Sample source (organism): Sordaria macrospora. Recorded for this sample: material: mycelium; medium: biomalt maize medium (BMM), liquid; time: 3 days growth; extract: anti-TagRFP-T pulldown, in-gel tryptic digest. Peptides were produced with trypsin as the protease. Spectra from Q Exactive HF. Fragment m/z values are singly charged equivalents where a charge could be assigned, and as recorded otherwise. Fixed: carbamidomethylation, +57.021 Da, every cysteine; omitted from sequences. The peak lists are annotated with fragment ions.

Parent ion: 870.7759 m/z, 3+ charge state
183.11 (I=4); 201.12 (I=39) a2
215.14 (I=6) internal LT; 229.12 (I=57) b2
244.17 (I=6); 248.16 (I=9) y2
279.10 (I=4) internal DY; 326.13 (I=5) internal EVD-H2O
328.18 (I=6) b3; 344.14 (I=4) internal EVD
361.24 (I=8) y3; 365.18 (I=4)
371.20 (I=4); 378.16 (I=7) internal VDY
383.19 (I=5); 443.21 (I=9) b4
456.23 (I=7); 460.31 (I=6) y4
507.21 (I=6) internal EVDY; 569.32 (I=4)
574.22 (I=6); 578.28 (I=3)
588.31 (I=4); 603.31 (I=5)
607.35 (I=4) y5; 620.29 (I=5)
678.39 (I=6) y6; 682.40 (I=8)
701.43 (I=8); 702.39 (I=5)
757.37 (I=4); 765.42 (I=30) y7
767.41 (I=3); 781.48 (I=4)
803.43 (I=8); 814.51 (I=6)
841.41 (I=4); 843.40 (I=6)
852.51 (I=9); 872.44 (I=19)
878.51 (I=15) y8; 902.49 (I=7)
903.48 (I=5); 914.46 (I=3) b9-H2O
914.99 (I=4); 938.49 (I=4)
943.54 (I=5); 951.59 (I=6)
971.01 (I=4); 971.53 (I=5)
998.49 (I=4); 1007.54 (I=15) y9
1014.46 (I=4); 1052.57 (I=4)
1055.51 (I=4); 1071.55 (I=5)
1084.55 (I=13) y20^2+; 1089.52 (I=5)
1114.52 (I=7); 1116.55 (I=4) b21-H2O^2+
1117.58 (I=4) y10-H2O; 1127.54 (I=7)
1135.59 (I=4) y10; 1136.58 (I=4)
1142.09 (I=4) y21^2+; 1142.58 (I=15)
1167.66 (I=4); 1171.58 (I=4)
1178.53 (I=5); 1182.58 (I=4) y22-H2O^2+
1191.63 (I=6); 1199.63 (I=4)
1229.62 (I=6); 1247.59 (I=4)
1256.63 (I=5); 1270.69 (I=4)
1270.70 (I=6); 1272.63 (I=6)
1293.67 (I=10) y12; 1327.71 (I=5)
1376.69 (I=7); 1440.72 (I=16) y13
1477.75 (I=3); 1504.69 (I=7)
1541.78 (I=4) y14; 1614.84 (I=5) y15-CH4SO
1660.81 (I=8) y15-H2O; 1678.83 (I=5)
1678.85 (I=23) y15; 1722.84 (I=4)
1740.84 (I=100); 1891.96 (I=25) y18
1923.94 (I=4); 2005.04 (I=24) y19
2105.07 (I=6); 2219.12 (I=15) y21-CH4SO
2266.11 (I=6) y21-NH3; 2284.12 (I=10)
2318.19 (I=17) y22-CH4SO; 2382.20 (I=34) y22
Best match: VEVDYLGGVHTFSAQEISAM[+15.9949]VLTK, probability 0.99
PTMs: oxidation on M20 | Formula: C116H184N28O38S | Calculated monoisotopic mass: 2609.3047 Da | Explained intensity: 51% | From protein: non-chaperonin molecular chaperone ATPase (SMACR_04972, A0A8S8ZGD3) | Taxon: Sordaria macrospora